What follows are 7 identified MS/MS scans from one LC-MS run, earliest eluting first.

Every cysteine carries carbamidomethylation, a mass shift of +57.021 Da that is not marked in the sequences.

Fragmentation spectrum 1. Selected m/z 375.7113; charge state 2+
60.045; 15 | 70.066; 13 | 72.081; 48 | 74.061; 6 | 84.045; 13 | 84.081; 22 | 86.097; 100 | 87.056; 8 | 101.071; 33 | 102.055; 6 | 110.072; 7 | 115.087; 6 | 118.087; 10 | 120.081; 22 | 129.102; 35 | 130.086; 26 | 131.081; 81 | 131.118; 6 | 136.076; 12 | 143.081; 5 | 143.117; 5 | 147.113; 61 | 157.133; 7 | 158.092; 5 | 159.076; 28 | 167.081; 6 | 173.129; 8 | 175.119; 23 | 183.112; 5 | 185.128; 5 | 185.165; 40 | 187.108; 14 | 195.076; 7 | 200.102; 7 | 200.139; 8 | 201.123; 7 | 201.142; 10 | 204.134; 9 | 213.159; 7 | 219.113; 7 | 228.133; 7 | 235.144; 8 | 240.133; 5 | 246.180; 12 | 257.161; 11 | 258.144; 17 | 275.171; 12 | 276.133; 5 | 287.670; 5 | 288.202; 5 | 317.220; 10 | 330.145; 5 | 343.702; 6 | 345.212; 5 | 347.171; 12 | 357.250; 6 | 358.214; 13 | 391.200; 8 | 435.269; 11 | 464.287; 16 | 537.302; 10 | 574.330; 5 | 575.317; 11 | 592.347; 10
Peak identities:
147.113 → y1 +K
246.180 → y2 +V
317.220 → y3 +A
464.287 → y4 +F
592.347 → y5 +Q
159.076 → b2 +SA
129.102 → y1-H2O
130.086 → y1-NH3
575.317 → y5-NH3
60.045 → a1
131.081 → a2
347.171 → int. AQF
72.081 → Imm-V
84.045 → Imm-Q-NH3
84.081 → Imm-K-NH3
101.071 → Imm-Q
120.081 → Imm-F
Leading candidate: SAQFAVK
Chance of being right: 99%
Not ruled out: n/a
Mass error: +1.1 ppm | Matched intensity: 48% | Bond coverage: 5 of 6 | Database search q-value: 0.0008 | Organism: Caenorhabditis elegans

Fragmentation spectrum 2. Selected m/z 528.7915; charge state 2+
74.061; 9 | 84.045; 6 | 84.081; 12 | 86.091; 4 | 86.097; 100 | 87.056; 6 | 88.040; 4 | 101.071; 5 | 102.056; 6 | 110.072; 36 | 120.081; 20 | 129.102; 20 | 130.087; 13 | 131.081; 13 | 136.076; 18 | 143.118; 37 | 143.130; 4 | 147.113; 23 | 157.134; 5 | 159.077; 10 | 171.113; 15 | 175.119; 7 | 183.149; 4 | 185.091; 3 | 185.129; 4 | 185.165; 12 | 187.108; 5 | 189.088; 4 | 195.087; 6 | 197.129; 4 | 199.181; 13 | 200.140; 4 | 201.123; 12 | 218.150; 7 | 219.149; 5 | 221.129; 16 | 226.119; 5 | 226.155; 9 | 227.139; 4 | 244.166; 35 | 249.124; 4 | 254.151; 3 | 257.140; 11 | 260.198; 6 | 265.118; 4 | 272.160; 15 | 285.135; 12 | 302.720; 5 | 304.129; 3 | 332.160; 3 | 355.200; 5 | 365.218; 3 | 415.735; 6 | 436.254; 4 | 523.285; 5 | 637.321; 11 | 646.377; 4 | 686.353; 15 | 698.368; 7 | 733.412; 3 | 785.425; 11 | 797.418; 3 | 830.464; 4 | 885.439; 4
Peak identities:
147.113 → y1 +K
218.150 → y2 +A
365.218 → y3 +F
436.254 → y4 +A
523.285 → y5 +S
686.353 → y6 +Y
785.425 → y7 +V
159.077 → b2 +SA
272.160 → b3 +I
129.102 → y1-H2O
130.087 → y1-NH3
200.140 → y2-H2O
201.123 → y2-NH3
254.151 → b3-H2O
131.081 → a2
244.166 → a3
157.134 → int. AI-CO
185.129 → int. AI
84.081 → Imm-K-NH3
86.097 → Imm-L/I
120.081 → Imm-F
136.076 → Imm-Y
Leading candidate: SAIVYSAFAK
Chance of being right: 99%
Not ruled out: n/a
Mass error: +3.1 ppm | Matched intensity: 52% | Bond coverage: 8 of 9 | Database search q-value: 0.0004 | Organism: Caenorhabditis elegans

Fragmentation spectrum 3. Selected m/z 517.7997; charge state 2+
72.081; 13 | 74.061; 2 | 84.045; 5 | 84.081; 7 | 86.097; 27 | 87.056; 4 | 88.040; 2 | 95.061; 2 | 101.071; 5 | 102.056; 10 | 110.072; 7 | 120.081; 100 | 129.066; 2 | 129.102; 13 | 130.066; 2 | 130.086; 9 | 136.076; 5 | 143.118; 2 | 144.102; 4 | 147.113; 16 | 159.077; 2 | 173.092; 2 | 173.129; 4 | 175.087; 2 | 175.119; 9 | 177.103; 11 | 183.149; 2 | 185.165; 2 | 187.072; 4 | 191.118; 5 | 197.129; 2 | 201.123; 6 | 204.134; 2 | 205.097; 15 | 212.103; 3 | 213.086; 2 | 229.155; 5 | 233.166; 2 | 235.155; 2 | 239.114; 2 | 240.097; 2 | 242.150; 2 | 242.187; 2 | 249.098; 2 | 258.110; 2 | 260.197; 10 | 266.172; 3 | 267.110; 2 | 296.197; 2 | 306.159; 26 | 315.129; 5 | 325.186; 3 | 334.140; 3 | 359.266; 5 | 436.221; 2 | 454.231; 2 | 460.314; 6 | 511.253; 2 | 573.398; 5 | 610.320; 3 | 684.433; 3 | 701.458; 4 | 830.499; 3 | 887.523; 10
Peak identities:
147.113 → y1 +K
260.197 → y2 +L
359.266 → y3 +V
460.314 → y4 +T
573.398 → y5 +L
701.458 → y6 +Q
830.499 → y7 +E
887.523 → y8 +G
205.097 → b2 +FG
334.140 → b3 +E
129.102 → y1-H2O
130.086 → y1-NH3
242.187 → y2-H2O
684.433 → y6-NH3
177.103 → a2
159.077 → int. GE-CO
173.129 → int. TV-CO
187.072 → int. GE
201.123 → int. TV
240.097 → int. EQ-H2O
242.150 → int. QL
258.110 → int. EQ
315.129 → int. GEQ
72.081 → Imm-V
74.061 → Imm-T
84.045 → Imm-E-H2O
84.081 → Imm-K-NH3
86.097 → Imm-L/I
101.071 → Imm-Q
102.056 → Imm-E
120.081 → Imm-F
Leading candidate: FGEQLTVLK
Chance of being right: 99%
Not ruled out: n/a
Mass error: +3.9 ppm | Matched intensity: 73% | Bond coverage: 8 of 8 | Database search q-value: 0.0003 | Organism: Caenorhabditis elegans

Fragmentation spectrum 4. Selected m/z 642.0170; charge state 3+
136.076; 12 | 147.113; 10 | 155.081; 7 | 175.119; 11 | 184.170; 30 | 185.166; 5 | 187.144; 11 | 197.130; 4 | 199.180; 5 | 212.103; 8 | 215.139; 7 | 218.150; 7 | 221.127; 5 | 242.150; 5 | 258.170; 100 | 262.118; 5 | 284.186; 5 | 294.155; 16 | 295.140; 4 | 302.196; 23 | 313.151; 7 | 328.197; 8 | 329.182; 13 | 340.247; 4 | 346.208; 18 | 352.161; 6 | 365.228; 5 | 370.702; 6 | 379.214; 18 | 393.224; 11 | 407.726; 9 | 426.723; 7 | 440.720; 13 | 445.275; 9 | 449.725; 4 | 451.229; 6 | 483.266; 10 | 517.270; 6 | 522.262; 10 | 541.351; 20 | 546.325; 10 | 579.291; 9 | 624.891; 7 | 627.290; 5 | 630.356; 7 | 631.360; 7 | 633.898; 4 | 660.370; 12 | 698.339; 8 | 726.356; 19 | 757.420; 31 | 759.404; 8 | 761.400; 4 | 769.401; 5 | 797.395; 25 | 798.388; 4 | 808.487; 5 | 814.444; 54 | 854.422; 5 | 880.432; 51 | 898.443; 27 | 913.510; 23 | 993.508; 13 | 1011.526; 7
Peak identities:
147.113 → y1 +K
218.150 → y2 +A
346.208 → y3 +Q
445.275 → y4 +V
546.325 → y5 +T
660.370 → y6 +N
757.420 → y7 +P
379.214 → y7^2+
814.444 → y8 +G
407.726 → y8^2+
913.510 → y9 +V
294.155 → b3 +VGH
393.224 → b4 +V
522.262 → b5 +E
579.291 → b6 +G
726.356 → b7 +F
797.395 → b8 +A
898.443 → b9 +T
449.725 → b9^2+
1011.526 → b10 +I
328.197 → y3-H2O
329.182 → y3-NH3
370.702 → y7-NH3^2+
880.432 → b9-H2O
440.720 → b9-H2O^2+
993.508 → b10-H2O
365.228 → a4
769.401 → a8
155.081 → int. GP
187.144 → int. TI-CO
197.130 → int. TI-H2O
212.103 → int. PN
215.139 → int. TI
295.140 → int. PNT-H2O
313.151 → int. PNT
Leading candidate: VGHVEGFATIVGPNTVQAK
Chance of being right: 99%
Not ruled out: n/a
Mass error: +4.0 ppm | Matched intensity: 60% | Bond coverage: 16 of 18 | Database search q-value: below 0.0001 | Organism: Caenorhabditis elegans

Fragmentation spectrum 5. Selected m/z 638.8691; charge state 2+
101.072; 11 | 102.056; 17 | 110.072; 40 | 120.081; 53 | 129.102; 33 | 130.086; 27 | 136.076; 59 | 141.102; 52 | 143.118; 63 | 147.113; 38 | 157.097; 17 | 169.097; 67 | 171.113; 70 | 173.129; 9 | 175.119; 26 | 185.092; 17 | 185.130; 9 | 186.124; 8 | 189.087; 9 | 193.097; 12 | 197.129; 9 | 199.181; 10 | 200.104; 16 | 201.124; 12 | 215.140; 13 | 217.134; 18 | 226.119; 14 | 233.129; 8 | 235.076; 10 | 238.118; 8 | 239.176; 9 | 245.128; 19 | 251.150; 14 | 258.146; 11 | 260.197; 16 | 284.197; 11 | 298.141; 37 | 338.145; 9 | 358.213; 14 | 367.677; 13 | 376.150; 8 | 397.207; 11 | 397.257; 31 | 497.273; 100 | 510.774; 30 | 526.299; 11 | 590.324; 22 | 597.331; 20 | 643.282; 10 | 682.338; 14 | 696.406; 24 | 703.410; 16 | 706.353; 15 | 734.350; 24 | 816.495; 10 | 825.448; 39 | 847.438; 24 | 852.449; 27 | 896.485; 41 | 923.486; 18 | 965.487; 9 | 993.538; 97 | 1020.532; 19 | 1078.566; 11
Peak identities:
147.113 → y1 +K
260.197 → y2 +L
397.257 → y3 +H
526.299 → y4 +E
597.331 → y5 +A
696.406 → y6 +V
825.448 → y7 +E
896.485 → y8 +A
993.538 → y9 +P
497.273 → y9^2+
171.113 → b2 +GL
284.197 → b3 +I
129.102 → y1-H2O
130.086 → y1-NH3
143.118 → a2
141.102 → int. PA-CO
169.097 → int. PA
251.150 → int. HL
298.141 → int. PAE
338.145 → int. AEH
397.207 → int. PAEV
102.056 → Imm-E
110.072 → Imm-H
Leading candidate: GLIPAEVAEHLK
Chance of being right: 99%
Not ruled out: n/a
Mass error: +3.9 ppm | Matched intensity: 56% | Bond coverage: 10 of 11 | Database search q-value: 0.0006 | Organism: Caenorhabditis elegans

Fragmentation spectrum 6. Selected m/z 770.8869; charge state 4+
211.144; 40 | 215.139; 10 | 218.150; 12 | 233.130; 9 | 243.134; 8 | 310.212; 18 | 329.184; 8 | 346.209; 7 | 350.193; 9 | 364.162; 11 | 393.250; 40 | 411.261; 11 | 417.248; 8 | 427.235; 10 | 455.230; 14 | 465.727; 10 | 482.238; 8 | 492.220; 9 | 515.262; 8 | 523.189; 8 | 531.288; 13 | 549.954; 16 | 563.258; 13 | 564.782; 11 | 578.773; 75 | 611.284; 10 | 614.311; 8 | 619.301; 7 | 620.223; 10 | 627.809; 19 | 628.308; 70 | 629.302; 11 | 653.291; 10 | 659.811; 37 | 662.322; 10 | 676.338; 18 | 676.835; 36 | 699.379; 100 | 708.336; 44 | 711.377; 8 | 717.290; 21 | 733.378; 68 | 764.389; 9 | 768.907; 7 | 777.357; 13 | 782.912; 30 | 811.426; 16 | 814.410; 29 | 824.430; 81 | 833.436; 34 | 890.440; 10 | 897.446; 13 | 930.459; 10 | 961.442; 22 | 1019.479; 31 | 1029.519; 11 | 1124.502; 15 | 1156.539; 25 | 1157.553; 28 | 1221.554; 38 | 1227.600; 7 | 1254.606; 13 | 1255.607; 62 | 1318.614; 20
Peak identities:
218.150 → y2 +AK
346.209 → y3 +Q
417.248 → y4 +A
531.288 → y5 +N
699.379 → y7 +PA
350.193 → y7^2+
814.410 → y8 +D
961.442 → y9 +M(ox)
1124.502 → y10 +Y
1221.554 → y11 +P
611.284 → y11^2+
1318.614 → y12 +P
659.811 → y12^2+
708.336 → y13^2+ +P
364.162 → b3 +PEH
492.220 → b4 +Q
563.258 → b5 +A
662.322 → b6 +V
777.357 → b7 +D
890.440 → b8 +I
1019.479 → b9 +E
1156.539 → b10 +H
578.773 → b10^2+
1255.607 → b11 +V
628.308 → b11^2+
676.835 → b12^2+ +P
733.378 → b13^2+ +I
782.912 → b14^2+ +V
833.436 → b15^2+ +T
329.184 → y3-NH3
897.446 → y9-CH4SO
1157.553 → y11-CH4SO
1254.606 → y12-CH4SO
627.809 → y12-CH4SO^2+
676.338 → y13-CH4SO^2+
619.301 → b11-H2O^2+
824.430 → b15-H2O^2+
211.144 → int. PI
215.139 → int. IE-CO
243.134 → int. IE
310.212 → int. VPI
411.261 → int. PIVT
455.230 → int. PPPY
482.238 → int. PANAQ
523.189 → int. PYM(ox)D
717.290 → int. PPPYM(ox)D
Leading candidate: PEHQAVDIEHVPIVTPPPYM(ox)DPANAQAK
Chance of being right: 99%
Not ruled out: n/a
Mass error: +3.6 ppm | Matched intensity: 85% | Bond coverage: 23 of 27 | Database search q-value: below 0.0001 | Organism: Caenorhabditis elegans

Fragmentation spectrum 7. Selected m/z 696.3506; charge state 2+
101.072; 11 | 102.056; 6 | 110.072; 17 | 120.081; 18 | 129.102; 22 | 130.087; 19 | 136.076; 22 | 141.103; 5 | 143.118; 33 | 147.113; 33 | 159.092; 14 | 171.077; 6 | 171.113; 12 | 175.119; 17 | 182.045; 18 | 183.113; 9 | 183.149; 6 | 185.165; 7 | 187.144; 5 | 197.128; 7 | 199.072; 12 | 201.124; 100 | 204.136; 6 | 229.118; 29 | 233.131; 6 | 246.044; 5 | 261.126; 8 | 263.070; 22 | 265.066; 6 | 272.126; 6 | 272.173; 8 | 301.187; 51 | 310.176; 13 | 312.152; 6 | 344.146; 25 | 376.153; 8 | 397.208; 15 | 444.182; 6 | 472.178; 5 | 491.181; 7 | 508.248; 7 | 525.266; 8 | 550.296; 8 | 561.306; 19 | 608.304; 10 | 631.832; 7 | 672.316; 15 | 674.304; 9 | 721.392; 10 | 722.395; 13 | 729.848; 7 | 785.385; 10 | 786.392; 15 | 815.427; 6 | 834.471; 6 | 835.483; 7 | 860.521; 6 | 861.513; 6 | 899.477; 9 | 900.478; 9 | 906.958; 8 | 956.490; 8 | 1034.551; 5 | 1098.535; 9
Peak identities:
147.113 → y1 +K
204.136 → y2 +G
301.187 → y3 +P
561.306 → y5 +PY
631.832 → y11^2+
129.102 → y1-H2O
130.087 → y1-NH3
199.072 → b2-H2O
472.178 → b4-H2O
102.056 → a1
136.076 → Imm-Y
159.092 → Imm-W
Leading candidate: ESSWLEVPYPGK
Chance of being right: 85%
Not ruled out: n/a
Mass error: +7.0 ppm | Matched intensity: 25% | Bond coverage: 5 of 11 | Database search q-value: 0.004 | Organism: Caenorhabditis elegans
Probable co-eluting peptide: DLDM(ox)LLM(ox)QSYK, 2+, precursor 694.83. Ions: b2 229.118, y2 310.176, b3 344.146, y3 397.208, b4 491.181, y4 525.266, y6 785.385

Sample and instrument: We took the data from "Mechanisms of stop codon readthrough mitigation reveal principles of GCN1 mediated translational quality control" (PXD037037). Species in the dataset: Caenorhabditis elegans and Homo sapiens. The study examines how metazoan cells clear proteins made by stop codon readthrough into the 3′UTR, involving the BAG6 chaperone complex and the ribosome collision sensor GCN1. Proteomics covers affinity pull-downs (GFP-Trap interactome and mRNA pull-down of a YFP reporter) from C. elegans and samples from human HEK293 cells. Digestion enzyme: trypsin. Setup: Q Exactive HF, HCD.